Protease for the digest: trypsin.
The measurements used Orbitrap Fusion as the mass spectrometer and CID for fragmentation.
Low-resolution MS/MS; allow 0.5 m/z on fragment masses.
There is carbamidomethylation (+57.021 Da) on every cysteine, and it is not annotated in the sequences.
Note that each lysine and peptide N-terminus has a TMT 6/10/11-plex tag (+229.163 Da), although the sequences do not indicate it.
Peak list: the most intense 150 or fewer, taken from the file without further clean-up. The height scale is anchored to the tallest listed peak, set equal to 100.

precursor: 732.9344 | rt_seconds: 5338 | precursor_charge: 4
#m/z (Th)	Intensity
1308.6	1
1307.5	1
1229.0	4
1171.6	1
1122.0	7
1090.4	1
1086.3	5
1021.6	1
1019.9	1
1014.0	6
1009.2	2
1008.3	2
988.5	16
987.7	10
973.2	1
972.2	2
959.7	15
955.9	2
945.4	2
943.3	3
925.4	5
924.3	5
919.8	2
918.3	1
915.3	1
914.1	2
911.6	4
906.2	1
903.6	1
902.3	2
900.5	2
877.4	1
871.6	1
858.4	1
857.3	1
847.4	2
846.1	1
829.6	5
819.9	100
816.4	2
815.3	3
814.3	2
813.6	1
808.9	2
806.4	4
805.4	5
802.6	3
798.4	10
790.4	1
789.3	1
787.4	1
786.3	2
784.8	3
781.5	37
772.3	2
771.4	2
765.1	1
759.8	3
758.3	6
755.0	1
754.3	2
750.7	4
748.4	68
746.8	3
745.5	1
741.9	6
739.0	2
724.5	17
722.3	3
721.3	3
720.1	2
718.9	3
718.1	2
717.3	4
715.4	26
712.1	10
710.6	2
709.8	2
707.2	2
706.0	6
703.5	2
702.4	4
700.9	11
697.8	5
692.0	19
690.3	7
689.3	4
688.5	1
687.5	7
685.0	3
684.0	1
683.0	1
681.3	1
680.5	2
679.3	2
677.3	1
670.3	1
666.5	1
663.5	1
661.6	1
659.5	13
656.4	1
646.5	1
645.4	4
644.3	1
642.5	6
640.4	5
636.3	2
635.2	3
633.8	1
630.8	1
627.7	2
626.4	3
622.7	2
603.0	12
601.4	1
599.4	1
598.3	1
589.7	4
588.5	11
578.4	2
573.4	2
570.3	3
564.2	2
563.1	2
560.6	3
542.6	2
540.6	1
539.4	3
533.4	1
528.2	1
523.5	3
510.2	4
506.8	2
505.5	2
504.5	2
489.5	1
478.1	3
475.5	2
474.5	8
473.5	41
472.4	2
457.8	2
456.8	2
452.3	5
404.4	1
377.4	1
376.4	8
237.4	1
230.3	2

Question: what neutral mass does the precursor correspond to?
Taking the proton mass 1.00728 off the m/z and then multiplying by 4 gives 2927.708 Da.

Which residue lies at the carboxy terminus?
Lysine (K).

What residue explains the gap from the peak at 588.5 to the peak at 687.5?
Difference 99.0, in line with valine (V) (residue mass 99.1).

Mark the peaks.
376.4 y1 +K, 473.5 y2 +P, 588.5 y3 +D, 687.5 y4 +V, 700.9 b8^2, 959.7 b13^2, 988.5 b14^2 +G, 1086.3 b16^2 +PV, 724.5 b16^3, 748.4 b17^3 +A, 781.5 b18^3 +V, 819.9 b19^3 +D, 659.5 b14^3 or y11^2, 377.4 y1 isotope, 474.5 y2 isotope, 688.5 y4 isotope

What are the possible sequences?
SQSKEPERPLPPLGPVAVDPK, probability 0.99